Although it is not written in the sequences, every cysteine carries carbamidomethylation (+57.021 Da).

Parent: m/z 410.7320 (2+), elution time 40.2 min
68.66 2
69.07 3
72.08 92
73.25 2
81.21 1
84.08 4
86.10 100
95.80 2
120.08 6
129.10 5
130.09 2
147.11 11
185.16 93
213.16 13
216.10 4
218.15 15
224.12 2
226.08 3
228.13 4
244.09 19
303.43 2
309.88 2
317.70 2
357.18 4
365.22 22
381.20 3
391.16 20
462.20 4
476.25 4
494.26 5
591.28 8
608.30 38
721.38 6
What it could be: {"VINEFAK": "99%"}
Molecular formula: C38H61N9O11
Monoisotopic mass: 819.4491 Da
Precursor mass error: +0.5 ppm
Intensity explained: 96%
Bonds covered: 6 of 6
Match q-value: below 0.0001
From protein: Large ribosomal subunit protein uL10 (rplJ, A0ABM5M3K1)
Position in protein: 95-101
Organism: Bacillus atrophaeus
Precursor neutral mass: 819.449 Da
Ions assigned: 86.10 Imm-L/I | 185.16 a2 | 72.08 Imm-V | 608.30 y5 | 365.22 y3 | 391.16 internal-NEF | 244.09 internal-NE | 218.15 y2 | 213.16 b2 | 147.11 y1 | 591.28 y5-NH3 | 120.08 Imm-F | 721.38 y6 | 494.26 y4 | 129.10 y1-H2O | 228.13 internal-IN | 84.08 Imm-K-NH3 | 462.20 internal-NEFA | 476.25 y4-H2O | 357.18 internal-INE | 216.10 internal-NE-CO | 226.08 internal-NE-H2O | 130.09 y1-NH3

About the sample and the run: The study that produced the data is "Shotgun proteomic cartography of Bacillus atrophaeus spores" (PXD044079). Sample origin: Bacillus atrophaeus ATCC 9372. Enzyme: trypsin. Source instrument: Q Exactive HF.